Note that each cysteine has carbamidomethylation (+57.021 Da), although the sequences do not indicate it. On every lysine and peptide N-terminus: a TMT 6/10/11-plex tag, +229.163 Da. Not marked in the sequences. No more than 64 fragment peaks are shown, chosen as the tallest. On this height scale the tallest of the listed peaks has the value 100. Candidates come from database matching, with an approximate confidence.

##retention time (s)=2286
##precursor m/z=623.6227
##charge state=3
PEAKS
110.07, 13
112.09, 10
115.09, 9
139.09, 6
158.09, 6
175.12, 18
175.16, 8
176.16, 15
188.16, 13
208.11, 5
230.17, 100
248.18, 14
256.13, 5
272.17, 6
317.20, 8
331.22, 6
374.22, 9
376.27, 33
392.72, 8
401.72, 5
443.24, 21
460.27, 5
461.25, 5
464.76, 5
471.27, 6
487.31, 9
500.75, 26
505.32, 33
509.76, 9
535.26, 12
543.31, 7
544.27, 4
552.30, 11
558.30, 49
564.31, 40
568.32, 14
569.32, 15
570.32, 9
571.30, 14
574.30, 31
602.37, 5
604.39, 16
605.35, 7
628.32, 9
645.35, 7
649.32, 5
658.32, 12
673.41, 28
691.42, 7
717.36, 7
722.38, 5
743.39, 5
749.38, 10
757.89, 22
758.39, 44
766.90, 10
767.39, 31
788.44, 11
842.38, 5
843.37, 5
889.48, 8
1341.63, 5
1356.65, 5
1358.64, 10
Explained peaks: 112.09: imm(R-NH3), 230.17: intact tag, 317.20: b1, 374.22: b2, 376.27: y1, 392.72: b6-H3PO4++, 443.24: b3-H3PO4, 487.31: y2-H2O, 500.75: b8-H3PO4++, 505.32: y2, 571.30: b4-H3PO4, 604.39: y3, 628.32: b5-H3PO4, 673.41: y4-H3PO4, 788.44: y5-H3PO4, 889.48: y6-H3PO4
Possible identities:
  SGS[+79.9663]QGRTDS[+79.9663]VEK | strong
  SGSQGRT[+79.9663]DS[+79.9663]VEK | very weak
The site of the modification is ambiguous.
PTMs: phosphorylation on S3 and phosphorylation on S9; Calculated mass: 1867.8484 Da; Share of listed intensity explained: 38%; Precursor neutral mass: 1867.846 Da; Order not fixed by the main ion series: S3-S9

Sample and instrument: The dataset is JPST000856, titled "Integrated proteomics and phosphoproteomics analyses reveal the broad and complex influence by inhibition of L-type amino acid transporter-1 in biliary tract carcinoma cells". Organism of origin: Homo sapiens. Digestion was done with trypsin. Data acquired on Q Exactive.